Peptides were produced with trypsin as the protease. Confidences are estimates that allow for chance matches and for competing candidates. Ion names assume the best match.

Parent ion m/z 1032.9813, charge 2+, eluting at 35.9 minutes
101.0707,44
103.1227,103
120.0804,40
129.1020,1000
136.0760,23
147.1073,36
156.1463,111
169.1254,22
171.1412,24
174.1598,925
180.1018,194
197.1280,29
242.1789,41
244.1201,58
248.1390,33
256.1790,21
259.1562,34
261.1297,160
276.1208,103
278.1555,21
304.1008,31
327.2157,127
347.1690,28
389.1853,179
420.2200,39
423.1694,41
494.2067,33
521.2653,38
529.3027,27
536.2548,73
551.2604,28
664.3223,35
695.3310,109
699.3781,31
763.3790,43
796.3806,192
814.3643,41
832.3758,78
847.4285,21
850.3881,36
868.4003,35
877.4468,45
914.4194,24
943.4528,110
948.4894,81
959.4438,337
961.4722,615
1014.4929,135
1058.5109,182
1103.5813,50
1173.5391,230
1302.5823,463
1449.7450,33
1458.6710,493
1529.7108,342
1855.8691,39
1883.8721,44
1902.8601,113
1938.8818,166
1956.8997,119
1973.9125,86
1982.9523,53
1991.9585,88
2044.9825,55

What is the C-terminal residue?
Arginine (R)

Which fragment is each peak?
y4 420.2200, y5 521.2653, y7 695.3310, y8 796.3806, y9 959.4438, y10 1058.5109, y11 1173.5391, y12 1302.5823, y14 1458.6710, y15 1529.7108, b2 261.1297, b3 389.1853, b4 536.2548, b7 763.3790, b2-CH4SO 197.1280, b7-CH4SO 699.3781, b9-CH4SO 943.4528, int TSS 276.1208, int QFA 347.1690, int M[Oxidation]QF 423.1694, int M[Oxidation]QFA 494.2067, imm. Q 101.0707, imm. F 120.0804, imm. Y 136.0760

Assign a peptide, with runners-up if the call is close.
LM[Oxidation]QFAGVEDVYTSSTGSTR (prob. 0.99)

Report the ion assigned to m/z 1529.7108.
The peak at m/z 1529.7108 is the ion y15, which here means the last 15 residues (AGVEDVYTSSTGSTR), charge 1+.

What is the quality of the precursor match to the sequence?
theoretical_mz=1032.9808; error=+0.5 ppm.